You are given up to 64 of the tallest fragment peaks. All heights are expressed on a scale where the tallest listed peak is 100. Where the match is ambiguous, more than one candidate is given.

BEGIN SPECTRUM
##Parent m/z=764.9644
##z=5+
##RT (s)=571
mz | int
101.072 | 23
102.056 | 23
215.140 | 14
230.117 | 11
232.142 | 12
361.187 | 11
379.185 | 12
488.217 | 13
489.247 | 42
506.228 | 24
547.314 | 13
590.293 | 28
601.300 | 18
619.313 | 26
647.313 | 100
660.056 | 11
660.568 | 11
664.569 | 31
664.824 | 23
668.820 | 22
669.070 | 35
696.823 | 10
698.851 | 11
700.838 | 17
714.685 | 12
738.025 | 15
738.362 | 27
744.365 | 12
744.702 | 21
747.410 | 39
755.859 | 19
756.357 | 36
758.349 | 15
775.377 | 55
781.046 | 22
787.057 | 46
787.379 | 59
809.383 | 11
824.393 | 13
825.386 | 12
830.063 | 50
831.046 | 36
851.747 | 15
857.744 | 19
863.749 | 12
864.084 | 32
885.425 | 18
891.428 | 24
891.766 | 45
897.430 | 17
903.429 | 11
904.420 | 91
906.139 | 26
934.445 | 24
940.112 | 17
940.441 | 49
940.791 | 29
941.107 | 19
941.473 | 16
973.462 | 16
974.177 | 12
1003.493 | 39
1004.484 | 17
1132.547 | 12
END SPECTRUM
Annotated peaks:
y(2)+ +GR: 232.142
y(3)+ +E: 361.187
y(5)+ +GA: 489.247
y(6)+ +T: 590.293
y(7)+ +G: 647.313
y(8)+ +Q: 775.377
y(9)+ +E: 904.420
y(10)+ +V: 1003.493
b(9)+: 941.473
b(14)++: 698.851
b(24)+++: 787.057
b(25)+++ +E: 830.063
b(26)+++ +T: 863.749
b(27)+++ +T: 897.430
b(28)+++ +Q: 940.112
y(8)-NH3+: 758.349
y(8)-H2O++: 379.185
a(1)+: 102.056
a(2)+: 215.140
int(AGT): 230.117
Q immonium: 101.072
b(26)+++ isotope: 864.084
b(28)+++ isotope: 940.441
Proposed peptide: ELGGNGRKEAGQAQM(ox)NKGAGTSAEETTQVEQGTGAEGR
Posterior probability: 90%
Runners-up: none close
Formula: C150H250N52O63S
Calculated mass: 3819.7678 Da
Intensity explained: 45%
Backbone bonds with an ion: 14 of 37
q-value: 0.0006
Organism: Acididesulfobacillus acetoxydans
Precursor neutral mass: 3819.786 Da
Order not shown by the fragments: E1-E9, A10-Q14, M15-E24, G34-A35, G37-R38

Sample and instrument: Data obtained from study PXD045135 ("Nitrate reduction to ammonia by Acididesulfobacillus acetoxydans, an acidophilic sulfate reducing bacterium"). The sample material stems from Acididesulfobacillus acetoxydans. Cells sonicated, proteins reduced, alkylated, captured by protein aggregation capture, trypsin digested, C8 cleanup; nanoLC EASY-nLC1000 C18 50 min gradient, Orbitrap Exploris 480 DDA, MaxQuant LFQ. The sample: strain: DSM 29876; material: cells; medium: anoxic basal medium with glycerol and yeast extract; time: mid-exponential phase; treatment: sulfate as electron acceptor (20 mM sulfate). Protease: trypsin. The spectra come from Orbitrap Exploris 480, and fragmentation was by HCD.